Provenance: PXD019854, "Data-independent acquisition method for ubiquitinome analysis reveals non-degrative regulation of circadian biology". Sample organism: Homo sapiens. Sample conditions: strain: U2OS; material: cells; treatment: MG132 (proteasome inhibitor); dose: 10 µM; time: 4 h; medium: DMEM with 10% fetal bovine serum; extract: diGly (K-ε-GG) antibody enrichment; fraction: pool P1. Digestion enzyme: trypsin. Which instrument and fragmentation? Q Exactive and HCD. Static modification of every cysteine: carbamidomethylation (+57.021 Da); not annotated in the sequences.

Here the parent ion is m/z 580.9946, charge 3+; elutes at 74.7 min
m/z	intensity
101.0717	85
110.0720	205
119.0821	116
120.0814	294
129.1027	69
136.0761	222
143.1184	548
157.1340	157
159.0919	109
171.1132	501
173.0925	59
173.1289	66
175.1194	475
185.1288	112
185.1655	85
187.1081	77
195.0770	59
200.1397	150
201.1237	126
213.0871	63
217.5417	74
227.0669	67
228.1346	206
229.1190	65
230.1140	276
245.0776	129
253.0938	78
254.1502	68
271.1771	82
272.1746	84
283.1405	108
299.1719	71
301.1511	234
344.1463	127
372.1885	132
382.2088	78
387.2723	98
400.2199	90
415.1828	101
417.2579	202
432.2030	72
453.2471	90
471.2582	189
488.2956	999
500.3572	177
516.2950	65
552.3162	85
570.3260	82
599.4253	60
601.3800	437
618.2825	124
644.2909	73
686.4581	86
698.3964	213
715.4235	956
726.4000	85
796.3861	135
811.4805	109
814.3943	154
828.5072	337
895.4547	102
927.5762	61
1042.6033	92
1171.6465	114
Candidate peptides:
1. VATQAVEDVLNIAK[GG]R (prob. 99%)
Modifications: a diglycine remnant of ubiquitin on K14
Molecular formula: C74H129N23O25
Error: +5.1 ppm
Share of listed intensity explained: 78%
From protein: NAD kinase 2, mitochondrial (NADK2, Q4G0N4)
Location: 326-340
Organism: Homo sapiens
Observed mass: 1739.962 Da
Peak labels:
101.0717	85	Q immonium
110.0720	205	unassigned
119.0821	116	unassigned
120.0814	294	unassigned
129.1027	69	unassigned
136.0761	222	unassigned
143.1184	548	a2
157.1340	157	internal IA-28
159.0919	109	unassigned
171.1132	501	b2
173.0925	59	internal AT
173.1289	66	unassigned
175.1194	475	y1
185.1288	112	internal IA
185.1655	85	unassigned
187.1081	77	unassigned
195.0770	59	unassigned
200.1397	150	internal LN-28
201.1237	126	internal VE-28
213.0871	63	unassigned
217.5417	74	unassigned
227.0669	67	internal ED-18
228.1346	206	internal LN
229.1190	65	internal VE
230.1140	276	internal TQ
245.0776	129	internal ED
253.0938	78	unassigned
254.1502	68	b3-18
271.1771	82	unassigned
272.1746	84	unassigned
283.1405	108	internal ATQ-18
299.1719	71	internal QAV
301.1511	234	internal ATQ
344.1463	127	internal VED
372.1885	132	internal ATQA
382.2088	78	b4-18
387.2723	98	unassigned
400.2199	90	b4
415.1828	101	internal AVED
417.2579	202	y2
432.2030	72	unassigned
453.2471	90	b5-18
471.2582	189	b5
488.2956	999	y3
500.3572	177	unassigned
516.2950	65	unassigned
552.3162	85	b6-18
570.3260	82	b6
599.4253	60	unassigned
601.3800	437	y4
618.2825	124	unassigned
644.2909	73	unassigned
686.4581	86	unassigned
698.3964	213	y5-17
715.4235	956	y5
726.4000	85	y12-18^2
796.3861	135	b8-18
811.4805	109	y6-17
814.3943	154	b8
828.5072	337	y6
895.4547	102	b9-18
927.5762	61	y7
1042.6033	92	y8
1171.6465	114	y9